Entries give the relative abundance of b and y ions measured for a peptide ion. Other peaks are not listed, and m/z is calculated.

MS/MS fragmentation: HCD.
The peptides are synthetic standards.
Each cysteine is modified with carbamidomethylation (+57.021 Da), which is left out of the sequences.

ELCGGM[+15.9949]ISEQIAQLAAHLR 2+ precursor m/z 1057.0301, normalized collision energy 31
175.119 , 450 y_1
288.203 , 320 y_2
403.165 , 70 b_3
425.262 , 350 y_3
496.299 , 480 y_4
567.336 , 470 y_5
664.243 , 140 b_6
680.420 , 320 y_6
777.327 , 90 b_7
798.930 , 70 y_14++
808.479 , 380 y_7
879.516 , 769 y_8
935.967 , 150 y_17++
992.600 , 350 y_9
1120.659 , 320 y_10
1249.701 , 200 y_11
1336.733 , 999 y_12
1449.817 , 200 y_13

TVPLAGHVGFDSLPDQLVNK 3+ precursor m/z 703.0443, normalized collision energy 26
147.113 , 30 y_1
201.123 , 290 b_2
261.156 , 110 y_2
360.224 , 40 y_3
407.227 , 569 y_7++
463.769 , 30 y_8++
473.308 , 30 y_4
547.785 , 120 b_11++
601.367 , 70 y_5
716.394 , 70 y_6
784.907 , 20 y_14++
813.446 , 989 y_7
848.936 , 150 y_16++
905.478 , 70 y_17++
926.531 , 20 y_8
954.005 , 999 y_18++
1013.563 , 60 y_9
1094.563 , 170 b_11
1128.589 , 40 y_10
1181.595 , 20 b_12
1275.658 , 10 y_11
1294.679 , 20 b_13
1332.679 , 50 y_12
1431.748 , 20 y_13

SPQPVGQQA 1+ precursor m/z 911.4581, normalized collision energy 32
185.092 , 40 b_2
218.114 , 120 y_2
313.151 , 140 b_3
346.172 , 20 y_3
403.194 , 60 y_4
410.203 , 110 b_4
502.262 , 30 y_5
509.272 , 210 b_5
566.293 , 80 b_6
599.315 , 999 y_6
694.352 , 120 b_7
727.373 , 50 y_7
822.410 , 70 b_8
824.426 , 40 y_8

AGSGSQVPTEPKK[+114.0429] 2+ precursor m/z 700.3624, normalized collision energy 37
129.066 , 20 b_2
216.098 , 80 b_3
273.119 , 50 b_4
360.151 , 60 b_5
389.251 , 90 y_2
407.227 , 20 y_6++
486.303 , 999 y_3
488.210 , 60 b_6
587.278 , 30 b_7
615.346 , 50 y_4
716.394 , 50 y_5
813.446 , 709 y_6
912.515 , 100 y_7
1127.605 , 10 y_9

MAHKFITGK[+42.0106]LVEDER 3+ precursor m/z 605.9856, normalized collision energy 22
175.119 , 30 y_1
304.162 , 579 y_2
324.153 , 80 y_5++
340.144 , 50 b_3
380.695 , 110 y_6++
415.223 , 80 b_7++
419.188 , 100 y_3
443.734 , 40 b_8++
465.748 , 100 y_7++
494.259 , 30 y_8++
528.787 , 739 b_9++
544.783 , 160 y_9++
548.231 , 519 y_4
585.329 , 999 b_10++
634.863 , 430 b_11++
647.299 , 769 y_5
699.384 , 110 b_12++
728.391 , 130 b_6
738.906 , 160 y_12++
756.898 , 609 b_13++
760.384 , 529 y_6
807.436 , 220 y_13++
829.439 , 50 b_7
842.954 , 160 y_14++
930.489 , 40 y_7
987.511 , 100 y_8
1056.566 , 80 b_9
1169.650 , 80 b_10

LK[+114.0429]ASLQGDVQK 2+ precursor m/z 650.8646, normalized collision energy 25
147.113 , 70 y_1
275.171 , 60 y_2
356.229 , 210 b_2
374.240 , 60 y_3
427.266 , 140 b_3
514.298 , 30 b_4
546.288 , 130 y_5
594.323 , 210 y_10++
627.382 , 60 b_5
674.347 , 140 y_6
755.441 , 70 b_6
787.431 , 70 y_7
874.463 , 290 y_8
927.489 , 70 b_8
945.500 , 999 y_9
1026.558 , 60 b_9
1154.616 , 70 b_10

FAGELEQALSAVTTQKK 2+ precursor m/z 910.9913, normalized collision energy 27
147.113 , 230 y_1
219.113 , 130 b_2
275.208 , 150 y_2
276.134 , 100 b_3
403.266 , 100 y_3
405.177 , 340 b_4
504.314 , 220 y_4
518.261 , 260 b_5
605.362 , 689 y_5
647.304 , 270 b_6
652.364 , 60 y_12++
704.430 , 230 y_6
708.906 , 320 y_13++
773.428 , 140 y_14++
775.362 , 270 b_7
775.467 , 420 y_7
801.938 , 979 y_15++
837.457 , 140 y_16++
846.399 , 400 b_8
862.499 , 999 y_8
959.483 , 230 b_9
975.583 , 869 y_9
1046.620 , 919 y_10
1117.552 , 80 b_11
1174.679 , 739 y_11
1216.621 , 100 b_12
1303.722 , 849 y_12
1416.806 , 390 y_13
1546.775 , 60 b_15
1602.870 , 100 y_15

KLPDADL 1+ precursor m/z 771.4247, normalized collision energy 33
132.102 , 10 y_1
242.186 , 30 b_2
247.129 , 50 y_2
318.166 , 30 y_3
433.193 , 30 y_4
454.266 , 50 b_4
525.303 , 20 b_5
530.246 , 999 y_5
640.330 , 50 b_6
643.330 , 100 y_6

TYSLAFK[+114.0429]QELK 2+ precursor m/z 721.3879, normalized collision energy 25
147.113 , 260 y_1
260.197 , 130 y_2
265.118 , 450 b_2
352.150 , 340 b_3
389.239 , 70 y_3
453.756 , 20 y_6++
465.234 , 70 b_4
489.274 , 100 y_7++
517.298 , 180 y_4
536.271 , 120 b_5
545.816 , 120 y_8++
589.332 , 609 y_9++
670.864 , 160 y_10++
683.340 , 30 b_6
759.436 , 450 y_5
906.504 , 909 y_6
925.478 , 80 b_7
977.541 , 979 y_7
1053.536 , 30 b_8
1090.625 , 320 y_8
1177.658 , 999 y_9
1182.579 , 70 b_9
1295.663 , 130 b_10

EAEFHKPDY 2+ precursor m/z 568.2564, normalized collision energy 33
182.081 , 999 y_1
201.087 , 280 b_2
297.108 , 40 y_2
330.130 , 100 b_3
330.161 , 80 y_5++
394.161 , 340 y_3
403.695 , 180 y_6++
477.719 , 490 b_8++
503.735 , 190 y_8++
522.256 , 500 y_4
614.257 , 40 b_5
659.315 , 280 y_5
742.352 , 110 b_6
806.383 , 180 y_6
935.426 , 130 y_7
1006.463 , 729 y_8

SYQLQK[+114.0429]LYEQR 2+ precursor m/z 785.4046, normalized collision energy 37
175.119 , 330 y_1
251.103 , 340 b_2
303.178 , 629 y_2
379.161 , 440 b_3
432.220 , 340 y_3
492.245 , 130 b_4
595.283 , 739 y_4
620.304 , 30 b_5
708.367 , 919 y_5
950.505 , 839 y_6
1078.564 , 999 y_7
1191.648 , 919 y_8
1319.707 , 220 y_9

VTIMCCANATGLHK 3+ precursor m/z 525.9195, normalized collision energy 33
147.113 , 350 y_1
201.123 , 889 b_2
278.166 , 50 y_5++
284.172 , 629 y_2
313.685 , 40 y_6++
314.207 , 70 b_3
370.706 , 20 y_7++
397.256 , 80 y_3
406.225 , 20 y_8++
445.248 , 90 b_4
454.277 , 410 y_4
486.240 , 140 y_9++
555.325 , 569 y_5
566.255 , 999 y_10++
605.279 , 40 b_5
626.362 , 480 y_6
631.776 , 889 y_11++
688.318 , 260 y_12++
738.841 , 130 y_13++
740.405 , 599 y_7
765.309 , 20 b_6
811.442 , 480 y_8
950.389 , 10 b_8
971.473 , 559 y_9
1131.503 , 410 y_10
1262.544 , 190 y_11

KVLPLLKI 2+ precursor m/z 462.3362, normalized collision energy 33
132.102 , 136 y_1
228.171 , 182 b_2
260.197 , 908 y_2
292.213 , 91 y_5++
341.255 , 409 b_3
373.281 , 363 y_3
438.307 , 136 b_4
486.365 , 91 y_4
551.392 , 363 b_5
583.418 , 999 y_5
664.476 , 590 b_6
696.502 , 727 y_6
792.571 , 91 b_7
795.570 , 182 y_7